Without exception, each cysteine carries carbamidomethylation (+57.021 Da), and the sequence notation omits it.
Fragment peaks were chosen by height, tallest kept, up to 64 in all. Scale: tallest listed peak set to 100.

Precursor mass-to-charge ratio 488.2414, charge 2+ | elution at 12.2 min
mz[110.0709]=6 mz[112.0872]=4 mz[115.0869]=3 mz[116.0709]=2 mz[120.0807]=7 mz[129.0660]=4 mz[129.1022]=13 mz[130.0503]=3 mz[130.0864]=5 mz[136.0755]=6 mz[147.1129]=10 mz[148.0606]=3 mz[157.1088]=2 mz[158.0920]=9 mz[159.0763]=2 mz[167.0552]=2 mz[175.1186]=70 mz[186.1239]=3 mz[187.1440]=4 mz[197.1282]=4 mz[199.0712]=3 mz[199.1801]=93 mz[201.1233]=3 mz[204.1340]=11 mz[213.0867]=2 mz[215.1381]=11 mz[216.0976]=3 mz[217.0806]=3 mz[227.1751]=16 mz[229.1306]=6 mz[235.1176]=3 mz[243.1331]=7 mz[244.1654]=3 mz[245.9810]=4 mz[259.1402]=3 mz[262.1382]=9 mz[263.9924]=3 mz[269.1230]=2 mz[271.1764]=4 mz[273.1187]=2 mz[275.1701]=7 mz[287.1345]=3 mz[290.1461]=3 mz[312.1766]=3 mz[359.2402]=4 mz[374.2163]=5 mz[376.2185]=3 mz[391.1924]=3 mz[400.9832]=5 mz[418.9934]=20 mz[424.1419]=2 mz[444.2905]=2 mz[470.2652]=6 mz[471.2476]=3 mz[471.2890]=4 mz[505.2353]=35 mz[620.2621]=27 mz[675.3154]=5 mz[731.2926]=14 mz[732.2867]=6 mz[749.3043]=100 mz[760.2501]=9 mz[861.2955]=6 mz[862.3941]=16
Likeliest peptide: LIEDNTDR
Match confidence: very strong, 99%
PTMs: none; Calculated monoisotopic mass: 974.4669 Da; Error: +1.4 ppm; Matched intensity: 66%; Backbone bonds with an ion: 7 of 7; Order not fixed by the main ion series: none
Peaks accounted for:
m/z 112.0872: imm(R-NH3)
m/z 157.1088: y1-H2O
m/z 158.0920: y1-NH3
m/z 175.1186: y1
m/z 199.0712: int. TD-H2O
m/z 199.1801: a2
m/z 215.1381: int. IE-CO
m/z 216.0976: int. NT
m/z 217.0806: int. TD
m/z 227.1751: b2
m/z 243.1331: int. IE
m/z 273.1187: y2-NH3
m/z 290.1461: y2
m/z 391.1924: y3
m/z 471.2476: b4
m/z 505.2353: y4
m/z 620.2621: y5
m/z 731.2926: y6-H2O
m/z 749.3043: y6
m/z 862.3941: y7

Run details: The protease used was trypsin. MS2 spectra: HCD, acquired on Q Exactive.